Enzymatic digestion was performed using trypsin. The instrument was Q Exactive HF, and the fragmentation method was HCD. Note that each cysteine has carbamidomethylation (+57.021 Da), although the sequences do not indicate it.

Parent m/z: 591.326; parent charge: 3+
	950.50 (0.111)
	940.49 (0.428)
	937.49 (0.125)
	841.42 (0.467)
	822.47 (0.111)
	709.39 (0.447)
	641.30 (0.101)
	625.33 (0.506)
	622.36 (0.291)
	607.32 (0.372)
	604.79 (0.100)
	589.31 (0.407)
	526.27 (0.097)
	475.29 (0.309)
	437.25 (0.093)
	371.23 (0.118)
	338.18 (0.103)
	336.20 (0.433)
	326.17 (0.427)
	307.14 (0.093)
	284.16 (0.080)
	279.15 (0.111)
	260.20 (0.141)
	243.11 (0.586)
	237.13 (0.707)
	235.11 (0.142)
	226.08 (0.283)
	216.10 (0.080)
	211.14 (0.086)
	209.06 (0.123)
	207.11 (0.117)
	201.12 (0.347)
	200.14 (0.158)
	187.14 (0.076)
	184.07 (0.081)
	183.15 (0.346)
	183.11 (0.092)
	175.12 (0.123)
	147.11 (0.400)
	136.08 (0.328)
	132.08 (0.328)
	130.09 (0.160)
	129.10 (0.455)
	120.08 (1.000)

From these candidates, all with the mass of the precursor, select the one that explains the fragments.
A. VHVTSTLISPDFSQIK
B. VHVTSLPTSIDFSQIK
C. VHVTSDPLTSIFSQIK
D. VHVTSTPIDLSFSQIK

It is D, VHVTSTPIDLSFSQIK.

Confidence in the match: almost certain
Fragment matches: immonium F (120.08), y1-H2O (129.10), y1-NH3 (130.09), y1 (147.11), internal VT-H2O (183.11), internal PI-CO (183.15), internal VT (201.12), internal SF-CO (207.11), internal PI (211.14), internal SQ (216.10), internal SF (235.11), b2 (237.13), y2 (260.20), internal PID (326.17), b3 (336.20), internal HVT (338.18), y3-NH3 (371.23), b4 (437.25), y4 (475.29), b6-H2O (607.32), y5 (622.36), b6 (625.33), y6 (709.39), y7 (822.47), y8 (937.49), b9 (950.50)